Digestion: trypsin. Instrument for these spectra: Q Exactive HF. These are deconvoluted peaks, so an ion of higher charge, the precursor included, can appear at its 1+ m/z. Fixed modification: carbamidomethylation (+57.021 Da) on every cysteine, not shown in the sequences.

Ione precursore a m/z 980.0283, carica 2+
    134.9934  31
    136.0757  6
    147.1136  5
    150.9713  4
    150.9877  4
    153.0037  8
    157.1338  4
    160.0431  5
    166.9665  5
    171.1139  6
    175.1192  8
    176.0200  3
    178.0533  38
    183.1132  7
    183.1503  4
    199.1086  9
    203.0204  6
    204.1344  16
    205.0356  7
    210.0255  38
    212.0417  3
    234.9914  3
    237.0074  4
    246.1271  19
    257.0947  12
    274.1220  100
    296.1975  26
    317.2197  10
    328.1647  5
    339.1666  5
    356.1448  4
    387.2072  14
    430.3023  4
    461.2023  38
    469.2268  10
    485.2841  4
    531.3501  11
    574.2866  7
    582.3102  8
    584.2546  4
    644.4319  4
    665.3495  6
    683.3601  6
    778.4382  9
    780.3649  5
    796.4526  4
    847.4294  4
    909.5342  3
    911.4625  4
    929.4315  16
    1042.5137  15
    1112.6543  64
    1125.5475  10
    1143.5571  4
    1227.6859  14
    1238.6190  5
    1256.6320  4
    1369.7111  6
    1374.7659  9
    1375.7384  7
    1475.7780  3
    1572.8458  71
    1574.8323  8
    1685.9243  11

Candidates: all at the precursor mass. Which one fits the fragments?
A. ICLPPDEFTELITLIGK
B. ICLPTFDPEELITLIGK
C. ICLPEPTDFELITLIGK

B fits best. Tally of matched b and y ions: 11 for A, 14 for B and 11 for C.

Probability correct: 99%
Peak assignments:
274.1220 → b_2+
1572.8458 → y_14+
1112.6543 → y_10+
461.2023 → PTFD internal
246.1271 → a_2+
204.1344 → y_2+
387.2072 → b_3+
1227.6859 → y_11+
1685.9243 → y_15+
531.3501 → y_5+
317.2197 → y_3+
469.2268 → PEEL internal
199.1086 → PT internal
1374.7659 → y_12+
582.3102 → PEELI internal
171.1139 → IG internal
683.3601 → PEELIT internal
147.1136 → y_1+
356.1448 → PEE internal
430.3023 → y_4+
644.4319 → y_6+
1475.7780 → y_13+